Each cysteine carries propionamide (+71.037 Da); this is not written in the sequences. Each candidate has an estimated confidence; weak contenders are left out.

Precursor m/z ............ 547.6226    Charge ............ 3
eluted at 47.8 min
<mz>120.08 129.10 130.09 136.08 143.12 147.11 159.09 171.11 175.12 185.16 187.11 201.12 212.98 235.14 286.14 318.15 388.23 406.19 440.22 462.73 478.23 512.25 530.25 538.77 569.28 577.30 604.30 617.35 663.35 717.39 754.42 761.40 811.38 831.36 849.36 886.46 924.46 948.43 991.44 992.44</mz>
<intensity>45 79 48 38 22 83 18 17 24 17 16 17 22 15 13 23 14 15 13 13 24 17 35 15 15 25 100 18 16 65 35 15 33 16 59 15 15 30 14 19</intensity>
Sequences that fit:
- VHQGFQNLLSEVNR - strong
Error: +1.8 ppm; Matched intensity: 30%; Cleavage: one end was not made by the enzyme; Residues the ladder does not order: V1-F5, Q6-N7, S10-E11, V12-N13
What each peak is:
m/z 120.08: immonium F
m/z 175.12: y1
m/z 388.23: y3
m/z 406.19: b7(2+)
m/z 462.73: b8(2+)
m/z 569.28: b5
m/z 604.30: y5
m/z 717.39: y6
m/z 811.38: b7
m/z 924.46: b8

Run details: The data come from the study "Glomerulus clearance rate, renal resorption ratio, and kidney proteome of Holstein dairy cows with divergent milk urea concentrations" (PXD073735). The sample analysed here came from Bos taurus. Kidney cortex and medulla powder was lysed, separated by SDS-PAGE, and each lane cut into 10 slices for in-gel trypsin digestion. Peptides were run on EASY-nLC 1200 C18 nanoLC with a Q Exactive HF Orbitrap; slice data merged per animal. Recorded for this sample: strain: German Holstein; material: kidney cortex and medulla; medium: total mixed ration, 15% crude protein. The proteins were cleaved with trypsin. The instrument used was Q Exactive HF.